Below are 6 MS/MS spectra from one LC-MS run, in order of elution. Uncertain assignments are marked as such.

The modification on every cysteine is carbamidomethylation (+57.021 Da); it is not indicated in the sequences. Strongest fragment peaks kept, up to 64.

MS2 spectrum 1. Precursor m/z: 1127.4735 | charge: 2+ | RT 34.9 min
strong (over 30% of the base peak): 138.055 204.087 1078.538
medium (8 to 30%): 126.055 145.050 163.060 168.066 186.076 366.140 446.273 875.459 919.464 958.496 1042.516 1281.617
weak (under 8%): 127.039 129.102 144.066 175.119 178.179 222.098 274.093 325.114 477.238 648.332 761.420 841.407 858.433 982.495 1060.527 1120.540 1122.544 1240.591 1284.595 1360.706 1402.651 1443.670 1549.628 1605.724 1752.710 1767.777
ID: N(HexNAc2Hex6)LSDSLAR
Match probability: 90%
Close rivals: n/a
Ion assignments:
  175.119 y1
  446.273 y4
  648.332 y6
  761.420 y7
  138.055 oxonium HexNAc fragment
  144.066 oxonium HexNAc fragment
  168.066 oxonium HexNAc-2H2O
  186.076 oxonium HexNAc-H2O
  204.087 oxonium HexNAc
  366.140 oxonium HexHexNAc
  875.459 Y0
  1078.538 Y1
  1281.617 Y2
  1443.670 Y3
  1605.724 Y4
  1767.777 Y5

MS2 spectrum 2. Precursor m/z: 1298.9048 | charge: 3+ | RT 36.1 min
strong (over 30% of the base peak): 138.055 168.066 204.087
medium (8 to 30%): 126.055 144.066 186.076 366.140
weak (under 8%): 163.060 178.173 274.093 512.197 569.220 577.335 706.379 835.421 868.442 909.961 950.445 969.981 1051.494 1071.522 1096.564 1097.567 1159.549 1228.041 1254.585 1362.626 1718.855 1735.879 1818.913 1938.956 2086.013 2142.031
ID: IISENKTDEEPGYIK with an N-glycan of about 2159 Da, composition not settled
Match probability: 90%
Close rivals: n/a
Ion assignments:
  577.335 y5
  706.379 y6
  835.421 y7
  950.445 y8
  1051.494 y9
  1159.549 b10
  138.055 oxonium HexNAc fragment
  144.066 oxonium HexNAc fragment
  168.066 oxonium HexNAc-2H2O
  186.076 oxonium HexNAc-H2O
  204.087 oxonium HexNAc
  366.140 oxonium HexHexNAc
  512.197 oxonium HexHexNAcFuc
  868.442 Y0 2+
  969.981 Y1 2+
  1071.522 Y2 2+
  1735.879 Y0
  1938.956 Y1
  2142.031 Y2

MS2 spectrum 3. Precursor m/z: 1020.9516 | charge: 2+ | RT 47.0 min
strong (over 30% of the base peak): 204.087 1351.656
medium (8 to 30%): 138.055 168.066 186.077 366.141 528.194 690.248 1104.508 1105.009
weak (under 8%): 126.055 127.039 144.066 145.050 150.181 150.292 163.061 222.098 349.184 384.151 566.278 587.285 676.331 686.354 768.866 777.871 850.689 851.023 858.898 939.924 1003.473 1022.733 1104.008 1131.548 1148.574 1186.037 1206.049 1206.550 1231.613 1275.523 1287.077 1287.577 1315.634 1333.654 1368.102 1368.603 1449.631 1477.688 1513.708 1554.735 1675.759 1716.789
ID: GTEWLVN(HexNAc2Hex3)SSR
Match probability: 90%
Close rivals: n/a
Ion assignments:
  349.184 y3
  587.285 b5
  686.354 b6
  138.055 oxonium HexNAc fragment
  144.066 oxonium HexNAc fragment
  168.066 oxonium HexNAc-2H2O
  186.077 oxonium HexNAc-H2O
  204.087 oxonium HexNAc
  366.141 oxonium HexHexNAc
  528.194 oxonium Hex2HexNAc
  676.331 Y1 2+
  777.871 Y2 2+
  858.898 Y3 2+
  939.924 Y4 2+
  1148.574 Y0
  1351.656 Y1
  1554.735 Y2
  1716.789 Y3

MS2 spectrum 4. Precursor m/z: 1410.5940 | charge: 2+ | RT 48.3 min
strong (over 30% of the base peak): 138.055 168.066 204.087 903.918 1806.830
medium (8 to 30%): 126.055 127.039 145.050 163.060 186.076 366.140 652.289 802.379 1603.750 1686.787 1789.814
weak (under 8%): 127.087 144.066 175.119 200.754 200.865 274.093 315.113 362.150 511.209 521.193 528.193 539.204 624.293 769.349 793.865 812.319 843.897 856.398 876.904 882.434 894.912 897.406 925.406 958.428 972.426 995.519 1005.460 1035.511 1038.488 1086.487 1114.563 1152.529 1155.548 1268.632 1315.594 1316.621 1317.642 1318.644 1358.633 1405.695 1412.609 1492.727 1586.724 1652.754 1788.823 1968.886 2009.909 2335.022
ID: GPCSHLCLINYN(HexNAc2Hex5)R
Match probability: 90%
Close rivals: n/a
Ion assignments:
  175.119 y1
  315.113 b3
  539.204 b5
  652.289 b6
  812.319 b7
  925.406 b8
  1038.488 b9
  1152.529 b10
  1315.594 b11
  521.193 b5-H2O
  1412.609 b12-NH3
  127.087 a2
  511.209 a5
  624.293 a6
  897.406 a8
  138.055 oxonium HexNAc fragment
  144.066 oxonium HexNAc fragment
  168.066 oxonium HexNAc-2H2O
  186.076 oxonium HexNAc-H2O
  204.087 oxonium HexNAc
  366.140 oxonium HexHexNAc
  528.193 oxonium Hex2HexNAc
  802.379 Y0 2+
  903.918 Y1 2+
  1005.460 Y2 2+
  1086.487 Y3 2+
  1603.750 Y0
  1806.830 Y1
  2009.909 Y2

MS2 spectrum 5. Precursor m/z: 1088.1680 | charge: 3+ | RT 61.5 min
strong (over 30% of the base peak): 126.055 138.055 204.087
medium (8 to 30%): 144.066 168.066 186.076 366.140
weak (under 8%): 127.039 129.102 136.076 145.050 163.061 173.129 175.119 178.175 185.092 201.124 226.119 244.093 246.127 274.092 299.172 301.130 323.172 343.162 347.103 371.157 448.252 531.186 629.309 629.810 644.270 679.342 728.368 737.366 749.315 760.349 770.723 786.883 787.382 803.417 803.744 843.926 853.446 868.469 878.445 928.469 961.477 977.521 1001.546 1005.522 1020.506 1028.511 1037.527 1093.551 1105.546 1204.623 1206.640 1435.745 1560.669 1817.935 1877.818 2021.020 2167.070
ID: SLQDAATQLNTN(HexNAc4Hex3Fuc1)LSSVR
Match probability: 90%
Close rivals: n/a
Ion assignments:
  175.119 y1
  448.252 y4
  201.124 b2
  928.469 b9
  173.129 a2
  138.055 oxonium HexNAc fragment
  144.066 oxonium HexNAc fragment
  168.066 oxonium HexNAc-2H2O
  186.076 oxonium HexNAc-H2O
  204.087 oxonium HexNAc
  366.140 oxonium HexHexNAc
  1817.935 Y0
  2021.020 Y1
  2167.070 Y1+Fuc
  244.093 internal QD

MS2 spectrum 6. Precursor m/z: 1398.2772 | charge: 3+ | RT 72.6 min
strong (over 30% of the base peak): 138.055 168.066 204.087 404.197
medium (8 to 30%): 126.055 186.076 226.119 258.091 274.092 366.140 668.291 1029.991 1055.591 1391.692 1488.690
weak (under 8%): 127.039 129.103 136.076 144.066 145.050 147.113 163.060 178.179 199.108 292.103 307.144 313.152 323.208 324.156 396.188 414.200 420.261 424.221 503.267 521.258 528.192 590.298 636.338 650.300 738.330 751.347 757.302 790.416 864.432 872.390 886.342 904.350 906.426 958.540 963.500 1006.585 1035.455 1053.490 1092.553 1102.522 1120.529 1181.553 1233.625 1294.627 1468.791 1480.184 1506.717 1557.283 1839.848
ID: no reliable match

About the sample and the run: Sample details: organism: Mus musculus; material: brain; treatment: untreated; extract: MAX glycopeptide enrichment. The peptides come from proteins digested with trypsin. Fragmentation by HCD; spectra measured on Orbitrap Fusion Lumos.